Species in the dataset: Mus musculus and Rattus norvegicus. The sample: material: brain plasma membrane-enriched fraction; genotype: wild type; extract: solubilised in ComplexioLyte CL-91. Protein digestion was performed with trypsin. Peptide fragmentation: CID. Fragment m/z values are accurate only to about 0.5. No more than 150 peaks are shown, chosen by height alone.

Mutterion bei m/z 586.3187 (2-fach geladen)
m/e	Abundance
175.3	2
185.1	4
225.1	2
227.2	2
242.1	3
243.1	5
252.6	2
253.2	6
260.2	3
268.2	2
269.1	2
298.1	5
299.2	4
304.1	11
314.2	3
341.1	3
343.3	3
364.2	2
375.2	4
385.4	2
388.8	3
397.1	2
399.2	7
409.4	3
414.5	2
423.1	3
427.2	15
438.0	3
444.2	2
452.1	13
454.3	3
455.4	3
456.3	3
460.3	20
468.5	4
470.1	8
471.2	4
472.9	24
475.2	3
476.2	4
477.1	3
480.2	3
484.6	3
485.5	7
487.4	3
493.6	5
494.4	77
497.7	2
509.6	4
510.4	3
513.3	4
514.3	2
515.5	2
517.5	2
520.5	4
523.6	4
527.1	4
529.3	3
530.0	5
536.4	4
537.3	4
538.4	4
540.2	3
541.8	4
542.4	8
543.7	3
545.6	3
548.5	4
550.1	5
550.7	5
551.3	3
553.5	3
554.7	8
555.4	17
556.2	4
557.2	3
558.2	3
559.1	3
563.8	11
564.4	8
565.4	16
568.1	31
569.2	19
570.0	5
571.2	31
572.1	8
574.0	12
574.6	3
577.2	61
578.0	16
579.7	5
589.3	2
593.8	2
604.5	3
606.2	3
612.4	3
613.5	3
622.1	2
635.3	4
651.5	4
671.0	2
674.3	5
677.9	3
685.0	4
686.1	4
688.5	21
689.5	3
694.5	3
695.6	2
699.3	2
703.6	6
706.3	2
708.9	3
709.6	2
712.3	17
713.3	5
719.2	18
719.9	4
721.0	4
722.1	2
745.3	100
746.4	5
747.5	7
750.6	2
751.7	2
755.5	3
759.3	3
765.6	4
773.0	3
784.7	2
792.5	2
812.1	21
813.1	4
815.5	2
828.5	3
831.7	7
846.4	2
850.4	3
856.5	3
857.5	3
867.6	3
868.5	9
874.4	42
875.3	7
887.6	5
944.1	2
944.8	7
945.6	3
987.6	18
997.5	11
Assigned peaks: y2 = 304.1; y3 = 460.3; y4 = 589.3; y5 = 688.5; y6 = 745.3; y7 = 874.4; y8 = 987.6; y8++ = 494.4; b2 = 185.1; b3 = 298.1; b4 = 427.2; b7 = 712.3; b8 = 868.5; b9 = 997.5; y4-H2O = 571.2; b6-H2O = 565.4; p-H2O++ = 577.2; y4-H2O isotope = 572.1; y5 isotope = 689.5; b7 isotope = 713.3; y6 isotope = 746.4; y7 isotope = 875.3
Leading candidate: LALEGVEK[+27.9949]ER, probable
Mods: formylation on K8
Error: -1.4 ppm
Explained intensity: 45%
Bond coverage: 8 of 9
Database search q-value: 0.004
Order not shown by the fragments: L1-A2